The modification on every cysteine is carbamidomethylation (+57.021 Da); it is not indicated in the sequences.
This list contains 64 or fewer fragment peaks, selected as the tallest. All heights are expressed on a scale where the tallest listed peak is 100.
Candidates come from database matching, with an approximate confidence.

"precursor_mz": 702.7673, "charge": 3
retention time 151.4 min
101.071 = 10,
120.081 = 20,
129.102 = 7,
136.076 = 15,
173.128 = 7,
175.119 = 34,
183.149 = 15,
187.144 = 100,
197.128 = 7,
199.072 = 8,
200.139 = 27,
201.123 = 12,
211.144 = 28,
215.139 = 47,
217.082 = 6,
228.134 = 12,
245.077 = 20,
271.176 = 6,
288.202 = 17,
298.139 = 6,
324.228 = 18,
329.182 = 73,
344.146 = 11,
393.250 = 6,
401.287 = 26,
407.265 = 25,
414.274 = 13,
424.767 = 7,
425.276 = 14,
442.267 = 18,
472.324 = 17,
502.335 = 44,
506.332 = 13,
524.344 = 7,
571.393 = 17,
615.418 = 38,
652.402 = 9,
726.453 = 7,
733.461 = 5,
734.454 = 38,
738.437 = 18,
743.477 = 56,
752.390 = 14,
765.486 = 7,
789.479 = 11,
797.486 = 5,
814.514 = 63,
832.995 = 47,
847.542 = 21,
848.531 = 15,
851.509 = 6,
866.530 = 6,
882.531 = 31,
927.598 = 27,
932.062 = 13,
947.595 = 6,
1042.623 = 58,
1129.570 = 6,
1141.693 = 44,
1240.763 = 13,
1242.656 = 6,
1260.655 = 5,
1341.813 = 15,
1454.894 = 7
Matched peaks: 187.144 [a2], 329.182 [b3], 814.514 [y7], 1042.623 [y9], 743.477 [y6], 215.139 [b2], 502.335 [y4], 1141.693 [y10], 615.418 [y5], 175.119 [y1], 211.144 [internal-IP], 927.598 [y8], 200.139 [internal-IN-CO], 401.287 [y3], 324.228 [internal-IPL], 442.267 [b4], 288.202 [y2], 183.149 [internal-IP-CO], 848.531 [b8-H2O], 1341.813 [y12], 425.276 [internal-PLLT], 414.274 [a4], 1240.763 [y11], 201.123 [internal-TV], 228.134 [internal-IN], 101.071 [Imm-Q], 652.402 [b6], 173.128 [internal-TV-CO], 726.453 [y6-NH3], 765.486 [b7], 1454.894 [y13], 197.128 [b2-H2O], 524.344 [internal-PLLTV], 866.530 [b8], 271.176 [y2-NH3], 947.595 [b9-H2O], 797.486 [y7-NH3]
Proposed peptide: TINIPLLTVVDLAQLTLLR
Confidence: confident, 99%
Molecular formula: C97H172N24O27 | Monoisotopic mass: 2105.2824 Da | Precursor error: -1.1 ppm | Explained intensity: 70% | Bonds covered: 16 of 18 | From protein: Lysosome membrane protein 2 (Scarb2, O35114) | Location: 135-153 | Measured neutral mass: 2105.280 Da | Residues whose order the peaks leave open: T1-I2, P5-L6

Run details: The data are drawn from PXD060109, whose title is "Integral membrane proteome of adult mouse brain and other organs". Sample organism: Mus musculus. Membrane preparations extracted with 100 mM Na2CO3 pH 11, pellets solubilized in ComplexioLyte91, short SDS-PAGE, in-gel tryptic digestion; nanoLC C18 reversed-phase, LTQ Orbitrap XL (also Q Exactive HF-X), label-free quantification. Conditions of this sample: genotype: wild type; material: heart; extract: integral membrane fraction (carbonate-extracted); time: adult. Proteins were digested with trypsin.